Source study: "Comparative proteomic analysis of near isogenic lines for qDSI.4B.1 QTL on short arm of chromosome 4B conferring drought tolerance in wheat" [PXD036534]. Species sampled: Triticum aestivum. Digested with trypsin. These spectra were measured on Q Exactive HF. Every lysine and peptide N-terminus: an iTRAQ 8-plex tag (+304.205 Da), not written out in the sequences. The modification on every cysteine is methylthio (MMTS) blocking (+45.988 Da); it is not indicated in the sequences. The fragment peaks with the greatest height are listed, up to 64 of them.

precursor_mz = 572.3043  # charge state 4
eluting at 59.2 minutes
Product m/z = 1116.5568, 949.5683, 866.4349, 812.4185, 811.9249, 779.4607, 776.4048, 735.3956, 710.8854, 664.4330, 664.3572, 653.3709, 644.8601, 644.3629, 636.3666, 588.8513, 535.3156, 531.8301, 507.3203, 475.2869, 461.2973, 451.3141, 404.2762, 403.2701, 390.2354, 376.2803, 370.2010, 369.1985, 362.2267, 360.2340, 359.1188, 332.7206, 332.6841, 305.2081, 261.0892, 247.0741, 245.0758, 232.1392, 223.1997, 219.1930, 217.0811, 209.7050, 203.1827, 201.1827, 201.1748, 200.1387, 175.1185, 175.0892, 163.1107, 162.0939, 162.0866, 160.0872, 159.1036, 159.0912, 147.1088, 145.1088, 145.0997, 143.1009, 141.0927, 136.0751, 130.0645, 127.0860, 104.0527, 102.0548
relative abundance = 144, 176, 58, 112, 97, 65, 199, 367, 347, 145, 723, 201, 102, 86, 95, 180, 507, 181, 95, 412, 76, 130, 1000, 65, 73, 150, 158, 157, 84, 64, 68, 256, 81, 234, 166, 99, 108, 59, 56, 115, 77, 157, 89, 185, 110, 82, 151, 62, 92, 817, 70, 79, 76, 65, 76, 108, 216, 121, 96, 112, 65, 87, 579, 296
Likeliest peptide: VMEAMDENLGLDKGR
Estimated probability: 99%
Modifications: only the fixed ones; Molecular formula: C82[13C]14H164N26[15N]2O31S2; Calculated monoisotopic mass: 2285.1969 Da; Matched intensity: 65%; Cleavages seen: 13 of 14; Neutral mass: 2285.188 Da; Stretches of unproven order: G10-L11
Peaks accounted for: {"y1+": 175.1185, "y2+": 232.1392, "y3+": 664.4330, "y3++": 332.7206, "y4+": 779.4607, "y4++": 390.2354, "y6+": 949.5683, "y6++": 475.2869, "y7++": 531.8301, "y8++": 588.8513, "y9++": 653.3709, "y10++": 710.8854, "y11++": 776.4048, "y12++": 811.9249, "b1+": 404.2762, "b2+": 535.3156, "b3+": 664.3572, "b4+": 735.3956, "b5+": 866.4349, "y9-H2O++": 644.3629, "y9-NH3++": 644.8601, "a1+": 376.2803, "a2+": 507.3203, "a3+": 636.3666, "internal DE-CO": 217.0811, "internal DE": 245.0758, "internal MD": 247.0741, "internal ME": 261.0892, "internal DEN": 359.1188, "E immonium": 102.0548, "M immonium": 104.0527, "whole tag": 305.2081}